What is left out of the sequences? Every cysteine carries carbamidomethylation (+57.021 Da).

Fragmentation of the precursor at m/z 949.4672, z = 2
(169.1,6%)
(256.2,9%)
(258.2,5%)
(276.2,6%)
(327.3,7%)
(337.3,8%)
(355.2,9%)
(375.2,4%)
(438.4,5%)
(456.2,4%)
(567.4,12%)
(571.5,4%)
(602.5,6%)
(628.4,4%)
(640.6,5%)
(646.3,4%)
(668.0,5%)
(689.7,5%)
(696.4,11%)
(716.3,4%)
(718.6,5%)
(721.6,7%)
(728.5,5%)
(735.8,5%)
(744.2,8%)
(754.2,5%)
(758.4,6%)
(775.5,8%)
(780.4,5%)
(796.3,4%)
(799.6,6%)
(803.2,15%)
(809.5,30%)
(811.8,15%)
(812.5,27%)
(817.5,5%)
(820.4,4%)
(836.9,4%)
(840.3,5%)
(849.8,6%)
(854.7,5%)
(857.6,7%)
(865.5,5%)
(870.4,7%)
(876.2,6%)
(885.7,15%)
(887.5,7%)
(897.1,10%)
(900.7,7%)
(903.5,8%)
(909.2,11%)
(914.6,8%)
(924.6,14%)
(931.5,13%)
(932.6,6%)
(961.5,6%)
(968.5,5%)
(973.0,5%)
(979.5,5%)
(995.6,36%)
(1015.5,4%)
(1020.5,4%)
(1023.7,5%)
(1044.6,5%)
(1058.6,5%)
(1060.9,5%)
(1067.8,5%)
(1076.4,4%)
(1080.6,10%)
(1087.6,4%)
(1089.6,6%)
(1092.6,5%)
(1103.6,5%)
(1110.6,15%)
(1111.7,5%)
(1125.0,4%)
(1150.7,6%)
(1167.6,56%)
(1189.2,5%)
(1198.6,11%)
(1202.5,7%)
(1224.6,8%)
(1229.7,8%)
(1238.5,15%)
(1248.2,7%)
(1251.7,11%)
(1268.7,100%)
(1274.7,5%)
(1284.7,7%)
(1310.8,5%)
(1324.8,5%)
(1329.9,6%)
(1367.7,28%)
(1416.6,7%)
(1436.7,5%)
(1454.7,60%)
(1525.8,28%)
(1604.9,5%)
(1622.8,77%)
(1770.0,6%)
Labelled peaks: 567.4 (y4), 696.4 (y5 +E), 809.5 (y6 +L), 924.6 (y7 +D), 995.6 (y8 +A), 1110.6 (y9 +D), 1167.6 (y10 +G), 1268.7 (y11 +T), 1367.7 (y12 +V), 1454.7 (y13 +S), 1525.8 (y14 +A), 1622.8 (y15 +P), 811.8 (y15^2+), 1770.0 (y16 +F), 885.7 (y16^2+), 276.2 (b2 +KF), 903.5 (b9), 1089.6 (b11 +AD), 1092.6 (y9-H2O), 1150.7 (y10-NH3), 1251.7 (y11-NH3), 1436.7 (y13-H2O), 1604.9 (y15-H2O), 803.2 (y15-H2O^2+), 258.2 (b2-H2O), 355.2 (b3-H2O), 602.5 (a6), 1111.7 (y9 iso1)
Interpretation: KFPASVTGDADLETQYR - 99%
Modifications: none | Molecular formula: C83H128N22O29 | Cleavages seen: 13 of 16 | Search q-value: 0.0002 | Order not shown by the fragments: T14-R17

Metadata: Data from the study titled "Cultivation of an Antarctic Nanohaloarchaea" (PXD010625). Conditions of this sample: run type: fraction series; organism: Candidatus Nanohaloarchaeum antarcticus with Halorubrum lacusprofundi (enrichment co-culture); material: cells (whole cell protein extract); extract: SDS-PAGE gel slice, in-gel trypsin digest; fraction: gel slice 95-175 kDa. Protease for the digest: trypsin. Acquisition was done on Orbitrap Fusion Lumos. Expect fragment mass errors of up to 0.5 m/z.